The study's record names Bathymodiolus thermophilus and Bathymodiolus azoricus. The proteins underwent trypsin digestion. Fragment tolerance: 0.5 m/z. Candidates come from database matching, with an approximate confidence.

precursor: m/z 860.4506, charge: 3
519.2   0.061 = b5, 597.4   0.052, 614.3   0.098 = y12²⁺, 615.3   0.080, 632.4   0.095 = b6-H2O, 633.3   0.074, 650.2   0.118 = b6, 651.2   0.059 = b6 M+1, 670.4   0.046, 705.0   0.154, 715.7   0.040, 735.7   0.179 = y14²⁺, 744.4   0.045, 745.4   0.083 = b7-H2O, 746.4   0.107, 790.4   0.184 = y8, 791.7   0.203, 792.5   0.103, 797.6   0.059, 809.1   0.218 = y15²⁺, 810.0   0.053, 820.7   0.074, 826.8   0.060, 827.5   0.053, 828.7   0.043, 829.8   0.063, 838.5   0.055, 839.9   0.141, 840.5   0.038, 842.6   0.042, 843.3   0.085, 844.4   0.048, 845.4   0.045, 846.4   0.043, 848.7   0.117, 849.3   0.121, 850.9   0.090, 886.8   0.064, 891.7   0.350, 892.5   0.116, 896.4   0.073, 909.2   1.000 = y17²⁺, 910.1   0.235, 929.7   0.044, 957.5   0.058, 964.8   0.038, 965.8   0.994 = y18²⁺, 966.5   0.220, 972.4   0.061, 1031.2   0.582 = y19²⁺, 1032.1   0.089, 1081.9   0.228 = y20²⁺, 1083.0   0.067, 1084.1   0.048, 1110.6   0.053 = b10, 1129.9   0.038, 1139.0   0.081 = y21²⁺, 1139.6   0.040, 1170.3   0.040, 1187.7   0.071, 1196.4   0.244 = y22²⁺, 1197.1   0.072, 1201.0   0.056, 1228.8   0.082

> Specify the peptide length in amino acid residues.
Number of residues: 24.

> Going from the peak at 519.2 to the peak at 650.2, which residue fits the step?
Spacing 131.0 -> methionine (M), residue mass 131.0.

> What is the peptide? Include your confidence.
TSDNTMIVTFNQPVKLPASSSTIK
Confidence: 0.99

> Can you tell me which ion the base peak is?
It is y17²⁺ at m/z 909.2: the last 17 residues (VTFNQPVKLPASSSTIK), charge 2+.

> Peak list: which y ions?
y8, y12, y14, y15, y17, y18, y19, y20, y21 and y22.

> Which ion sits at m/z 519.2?
The signal at m/z 519.2 is annotated b5: the first 5 residues (TSDNT), charge 1+.

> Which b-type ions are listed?
b5, b6 and b10.